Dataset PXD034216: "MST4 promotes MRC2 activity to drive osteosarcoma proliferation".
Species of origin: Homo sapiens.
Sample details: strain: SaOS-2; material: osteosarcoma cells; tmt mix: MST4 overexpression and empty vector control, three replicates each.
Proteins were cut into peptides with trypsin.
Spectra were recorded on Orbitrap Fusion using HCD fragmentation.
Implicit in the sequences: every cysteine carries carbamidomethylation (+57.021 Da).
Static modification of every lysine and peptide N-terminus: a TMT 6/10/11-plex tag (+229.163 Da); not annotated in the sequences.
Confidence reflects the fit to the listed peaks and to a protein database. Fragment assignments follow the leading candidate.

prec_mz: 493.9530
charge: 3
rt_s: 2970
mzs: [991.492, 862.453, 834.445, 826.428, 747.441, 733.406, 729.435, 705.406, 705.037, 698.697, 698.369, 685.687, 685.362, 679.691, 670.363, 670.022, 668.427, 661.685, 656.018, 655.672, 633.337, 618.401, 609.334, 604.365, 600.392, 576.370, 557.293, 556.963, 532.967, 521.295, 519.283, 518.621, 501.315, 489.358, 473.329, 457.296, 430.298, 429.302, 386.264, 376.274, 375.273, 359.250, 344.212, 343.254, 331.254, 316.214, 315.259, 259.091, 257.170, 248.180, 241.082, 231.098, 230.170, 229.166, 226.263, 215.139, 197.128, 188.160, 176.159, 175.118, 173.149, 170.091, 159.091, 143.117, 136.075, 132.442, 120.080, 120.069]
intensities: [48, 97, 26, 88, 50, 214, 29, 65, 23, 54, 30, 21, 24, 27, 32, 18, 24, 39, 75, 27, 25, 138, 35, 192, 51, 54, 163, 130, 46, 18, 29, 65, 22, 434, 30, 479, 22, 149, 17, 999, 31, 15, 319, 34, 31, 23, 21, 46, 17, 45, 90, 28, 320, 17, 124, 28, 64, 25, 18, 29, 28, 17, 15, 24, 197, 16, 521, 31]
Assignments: 376.274 -> y1, 489.358 -> y2, 618.401 -> y3, 747.441 -> y4, 344.212 -> b1, 457.296 -> b2, 604.365 -> b3, 733.406 -> b4, 862.453 -> b5, 991.492 -> b6, 359.250 -> y1-17, 600.392 -> y3-18, 729.435 -> y4-18, 316.214 -> a1, 429.302 -> a2, 576.370 -> a3, 705.406 -> a4, 231.098 -> internal EE-28, 241.082 -> internal EE-18, 259.091 -> internal EE, 120.080 -> Imm-F, 230.170 -> tag ion
Call: NLFEEELK (99%)
Monoisotopic mass: 1478.8386 Da; Error: -1.0 ppm; Explained intensity: 69%; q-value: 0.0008; Source protein: Hyaluronan mediated motility receptor (HMMR, O75330); Organism: Homo sapiens